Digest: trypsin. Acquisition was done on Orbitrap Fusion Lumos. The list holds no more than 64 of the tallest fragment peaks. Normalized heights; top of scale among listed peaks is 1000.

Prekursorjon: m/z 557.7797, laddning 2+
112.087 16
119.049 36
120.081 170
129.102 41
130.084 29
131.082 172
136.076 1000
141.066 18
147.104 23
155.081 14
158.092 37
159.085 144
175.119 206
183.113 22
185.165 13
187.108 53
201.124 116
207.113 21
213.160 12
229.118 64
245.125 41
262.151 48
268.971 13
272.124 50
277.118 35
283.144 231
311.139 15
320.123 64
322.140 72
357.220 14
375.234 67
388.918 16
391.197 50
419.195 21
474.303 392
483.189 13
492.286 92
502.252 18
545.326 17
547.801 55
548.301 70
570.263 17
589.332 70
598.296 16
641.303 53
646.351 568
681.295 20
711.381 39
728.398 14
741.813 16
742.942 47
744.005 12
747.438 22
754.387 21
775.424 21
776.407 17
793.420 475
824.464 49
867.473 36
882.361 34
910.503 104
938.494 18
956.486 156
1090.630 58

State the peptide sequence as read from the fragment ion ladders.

From precursor m/z 557.7797 and charge 2+, the neutral mass comes to 1113.545 Da.

y series, reading in from the C-terminus, initial value water plus a proton (19.018):
y1 175.119: +156.101 = R
y2 262.151: +87.032 = S
y3 375.234: +113.083 = L/I
y4 474.303: +99.069 = V
y5 589.332: +115.029 = D
y6 646.351: +57.019 = G
y7 793.420: +147.069 = F
y8 956.486: +163.066 = Y
Between the last y ion and the whole peptide (MH+): 158.07 = a gap (could be A + S, or G + T, in either order)

These singly charged ions give only part of the sequence: [gap 158.07]YFGDVLSR. Read L as L or I.

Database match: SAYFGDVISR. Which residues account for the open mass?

SA accounts for the 158.07 gap (calc. 158.069).
Whole peptide: calculated 1113.545 Da, measured 1113.545.

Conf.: confident, 99%
Assigned peaks: 136.08 -> imm. Y; 646.35 -> y6; 793.42 -> y7; 474.30 -> y4; 283.14 -> YF-CO internal; 175.12 -> y1; 131.08 -> a2; 120.08 -> imm. F; 956.49 -> y8; 201.12 -> IS internal; 322.14 -> b3; 589.33 -> y5; 375.23 -> y3; 320.12 -> FGD internal; 272.12 -> GDV internal; 262.15 -> y2; 245.13 -> y2-NH3; 158.09 -> y1-NH3; 183.11 -> IS-H2O internal; 419.20 -> FGDV internal; 141.07 -> b2-H2O; 112.09 -> imm. R-NH3; 311.14 -> YF internal; 357.22 -> y3-H2O; 483.19 -> YFGD internal; 185.17 -> VI-CO internal; 213.16 -> VI internal